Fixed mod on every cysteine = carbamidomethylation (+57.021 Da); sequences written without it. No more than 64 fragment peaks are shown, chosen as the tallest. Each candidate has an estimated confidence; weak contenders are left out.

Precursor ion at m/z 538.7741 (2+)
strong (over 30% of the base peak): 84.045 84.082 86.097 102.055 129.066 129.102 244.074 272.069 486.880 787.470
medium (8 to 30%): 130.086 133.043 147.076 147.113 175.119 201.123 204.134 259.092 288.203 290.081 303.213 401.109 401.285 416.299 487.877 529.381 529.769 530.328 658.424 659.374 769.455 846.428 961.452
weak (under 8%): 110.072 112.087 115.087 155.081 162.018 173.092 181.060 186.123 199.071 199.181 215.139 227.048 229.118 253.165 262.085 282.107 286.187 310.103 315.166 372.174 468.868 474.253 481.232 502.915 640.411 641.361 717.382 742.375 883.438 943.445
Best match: ECEEIIRK (prob. 0.99)
Precursor error: +0.4 ppm | Share of listed intensity explained: 61% | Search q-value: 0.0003 | Organism: Homo sapiens | Stretches of unproven order: none
Fragment assignments: 84.05 [imm. E-H2O]; 84.08 [imm. K-NH3]; 86.10 [imm. L/I]; 102.06 [a1]; 112.09 [imm. R-NH3]; 129.10 [y1-H2O]; 130.09 [y1-NH3]; 133.04 [imm. C(cam)]; 147.11 [y1]; 259.09 [int(EE)]; 262.09 [a2]; 272.07 [b2-H2O]; 286.19 [y2-NH3]; 290.08 [b2]; 303.21 [y2]; 372.17 [int(EEI)]; 401.11 [b3-H2O]; 416.30 [y3]; 474.25 [y7²⁺]; 529.38 [y4]; 529.77 [prec-H2O²⁺]; 640.41 [y5-H2O]; 658.42 [y5]; 769.46 [y6-H2O]; 787.47 [y6]

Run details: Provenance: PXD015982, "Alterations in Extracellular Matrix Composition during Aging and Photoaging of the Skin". Organism: Homo sapiens. Recorded for this sample: material: skin, forearm (sun-exposed); extract: cellular fraction (NaCl/CHAPS). Protease used: trypsin. Instrument for these spectra: LTQ Orbitrap Velos.